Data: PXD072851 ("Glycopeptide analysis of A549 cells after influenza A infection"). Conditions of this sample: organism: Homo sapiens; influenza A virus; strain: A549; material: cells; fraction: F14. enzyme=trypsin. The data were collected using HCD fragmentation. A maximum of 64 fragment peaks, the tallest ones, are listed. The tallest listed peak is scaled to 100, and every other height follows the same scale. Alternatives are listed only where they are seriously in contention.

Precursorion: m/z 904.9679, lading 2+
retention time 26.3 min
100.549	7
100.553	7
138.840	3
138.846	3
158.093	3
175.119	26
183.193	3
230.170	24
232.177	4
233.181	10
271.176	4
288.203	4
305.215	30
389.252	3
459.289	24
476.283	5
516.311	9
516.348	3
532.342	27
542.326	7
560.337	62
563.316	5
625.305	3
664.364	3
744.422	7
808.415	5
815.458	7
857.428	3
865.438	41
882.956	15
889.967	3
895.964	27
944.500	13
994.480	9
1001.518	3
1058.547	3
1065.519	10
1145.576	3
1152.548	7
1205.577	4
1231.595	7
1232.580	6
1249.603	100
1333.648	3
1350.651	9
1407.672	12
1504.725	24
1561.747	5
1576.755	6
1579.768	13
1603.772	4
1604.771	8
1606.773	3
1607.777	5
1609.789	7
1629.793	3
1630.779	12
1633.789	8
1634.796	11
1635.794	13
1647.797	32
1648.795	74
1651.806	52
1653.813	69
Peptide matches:
  [TMTpro]-PGTPSAEGGSTSSTLR (high)
Mods: a TMTpro tag on the N-terminus; Molecular formula: C68[13C]7H126N20[15N]2O29; Calculated mass: 1807.9237 Da; Precursor error: -1.3 ppm; Share of listed intensity explained: 52%; Cleavages seen: 15 of 15; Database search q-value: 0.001; From protein: General transcription factor IIF subunit 1 (GTF2F1, P35269); Organism: Homo sapiens; Observed mass: 1807.921 Da; Order not fixed by the main ion series: none
Peak annotations:
ion	m/z
y1	175.119
y2	288.203
y3	389.252
y4	476.283
y5	563.316
y6	664.364
y8	808.415
y9	865.438
y10	994.480
y11	1065.519
y12	1152.548
y13	1249.603
y13^2	625.305
y14	1350.651
y15	1407.672
b2	459.289
b3	560.337
b5	744.422
b6	815.458
b7	944.500
b8	1001.518
b9	1058.547
b10	1145.576
b12	1333.648
y1-NH3	158.093
y2-NH3	271.176
y13-H2O	1231.595
y13-NH3	1232.580
b3-H2O	542.326
a3	532.342
precursor-H2O^2	895.964
intact tag	305.215